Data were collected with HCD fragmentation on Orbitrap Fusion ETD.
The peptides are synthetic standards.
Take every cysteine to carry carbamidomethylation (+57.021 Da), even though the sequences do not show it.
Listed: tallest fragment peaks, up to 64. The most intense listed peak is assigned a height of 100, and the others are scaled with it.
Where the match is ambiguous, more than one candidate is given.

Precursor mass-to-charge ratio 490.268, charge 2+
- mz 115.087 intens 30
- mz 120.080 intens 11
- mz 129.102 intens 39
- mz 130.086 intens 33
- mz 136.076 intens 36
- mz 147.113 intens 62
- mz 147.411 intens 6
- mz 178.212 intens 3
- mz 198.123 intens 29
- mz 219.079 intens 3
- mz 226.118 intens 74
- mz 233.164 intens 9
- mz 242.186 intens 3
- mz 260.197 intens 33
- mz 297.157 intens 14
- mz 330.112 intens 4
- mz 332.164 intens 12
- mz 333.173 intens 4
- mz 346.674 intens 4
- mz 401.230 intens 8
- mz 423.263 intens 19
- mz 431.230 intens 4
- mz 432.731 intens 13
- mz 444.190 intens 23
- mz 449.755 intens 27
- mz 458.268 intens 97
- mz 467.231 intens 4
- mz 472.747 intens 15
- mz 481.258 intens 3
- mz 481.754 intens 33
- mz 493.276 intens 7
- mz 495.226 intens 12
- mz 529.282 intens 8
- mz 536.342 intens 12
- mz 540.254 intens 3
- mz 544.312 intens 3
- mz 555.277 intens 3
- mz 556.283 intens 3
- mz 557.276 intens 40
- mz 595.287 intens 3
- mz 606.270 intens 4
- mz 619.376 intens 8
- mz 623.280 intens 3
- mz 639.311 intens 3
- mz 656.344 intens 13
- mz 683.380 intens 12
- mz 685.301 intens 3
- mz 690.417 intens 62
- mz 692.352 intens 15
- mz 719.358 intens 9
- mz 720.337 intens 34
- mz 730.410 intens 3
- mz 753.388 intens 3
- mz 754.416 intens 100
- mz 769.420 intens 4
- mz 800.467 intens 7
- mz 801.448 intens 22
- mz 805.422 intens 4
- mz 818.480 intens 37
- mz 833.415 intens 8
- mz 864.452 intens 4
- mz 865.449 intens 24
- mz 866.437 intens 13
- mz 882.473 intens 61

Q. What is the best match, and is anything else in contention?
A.
1. PQAM[Oxidation]LYLK [99%]

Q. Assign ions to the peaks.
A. 147.113 (y1); 260.197 (y2); 423.263 (y3); 536.342 (y4); 683.380 (y5); 754.416 (y6); 882.473 (y7); 226.118 (b2); 297.157 (b3); 444.190 (b4); 557.276 (b5); 720.337 (b6); 833.415 (b7); 129.102 (y1-H2O); 130.086 (y1-NH3); 242.186 (y2-H2O); 619.376 (y5-CH4SO); 690.417 (y6-CH4SO); 818.480 (y7-CH4SO); 865.449 (y7-NH3); 493.276 (b5-CH4SO); 540.254 (b5-NH3); 656.344 (b6-CH4SO); 769.420 (b7-CH4SO); 198.123 (a2); 529.282 (a5); 692.352 (a6); 805.422 (a7); 458.268 (precursor-CH4SO 2+); 481.258 (precursor-H2O 2+); 481.754 (precursor-NH3 2+); 219.079 (int AM[Oxidation]); 332.164 (int AM[Oxidation]L); 495.226 (int AM[Oxidation]LY); 136.076 (immonium Y); 333.173 (int AM[Oxidation]L isotope)

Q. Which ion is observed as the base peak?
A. What appears at m/z 754.416 is y6, namely the last 6 residues (AMLYLK), charge 1+.

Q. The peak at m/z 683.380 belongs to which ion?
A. Assignment for m/z 683.380: y5, i.e. the last 5 residues (MLYLK), charge 1+.

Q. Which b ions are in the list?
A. b2, b3, b4, b5, b6 and b7.